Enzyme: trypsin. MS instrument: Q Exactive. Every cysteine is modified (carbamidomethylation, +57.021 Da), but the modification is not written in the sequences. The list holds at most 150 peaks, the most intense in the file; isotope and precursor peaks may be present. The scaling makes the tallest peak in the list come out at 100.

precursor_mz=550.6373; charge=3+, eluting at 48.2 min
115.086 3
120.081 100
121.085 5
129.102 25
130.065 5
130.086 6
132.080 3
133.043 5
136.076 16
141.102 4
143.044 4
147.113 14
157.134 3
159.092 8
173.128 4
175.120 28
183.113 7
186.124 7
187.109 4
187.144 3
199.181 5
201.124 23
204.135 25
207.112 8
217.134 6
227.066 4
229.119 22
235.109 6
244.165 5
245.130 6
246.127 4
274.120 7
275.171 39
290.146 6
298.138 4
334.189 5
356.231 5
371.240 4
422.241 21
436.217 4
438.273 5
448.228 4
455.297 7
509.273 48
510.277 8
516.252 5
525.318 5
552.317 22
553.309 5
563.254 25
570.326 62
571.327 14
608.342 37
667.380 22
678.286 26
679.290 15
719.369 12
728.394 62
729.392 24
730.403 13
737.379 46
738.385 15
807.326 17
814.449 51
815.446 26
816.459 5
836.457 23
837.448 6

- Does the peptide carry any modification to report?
  Modifications to report: none.

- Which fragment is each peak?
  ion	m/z
immonium F	120.08
immonium F 13C	121.09
y1-H2O	129.10
y1-NH3	130.09
y1	147.11
y2-H2O	186.12
y2-NH3	187.11
int(VE-CO)	201.12
y2	204.14
int(SF-CO)	207.11
int(PF-CO)	217.13
int(VE)	229.12
int(SF)	235.11
int(PF)	245.13
y3	275.17
b6²⁺	334.19
b3	356.23
y4	422.24
b4-NH3	438.27
b4	455.30
y5	509.27
y5 13C	510.28
b5-H2O	552.32
b5	570.33
b5 13C	571.33
y6	608.34
b6	667.38
y7-H2O	719.37
y7	737.38
y7 13C	738.39
b7	814.45
b7 13C	815.45
y8	836.46

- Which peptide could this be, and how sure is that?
  KNLVDPFVEVSFAGK (almost certain, 99%)

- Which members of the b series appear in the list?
  b3, b4, b5, b6 and b7.

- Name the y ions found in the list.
  y1, y2, y3, y4, y5, y6, y7 and y8.

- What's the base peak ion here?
  The ion observed at m/z 120.081 is immonium F. It represents the immonium ion of phenylalanine.

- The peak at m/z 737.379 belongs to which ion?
  Identity of m/z 737.379: y7 - the last 7 residues (EVSFAGK), charge 1+.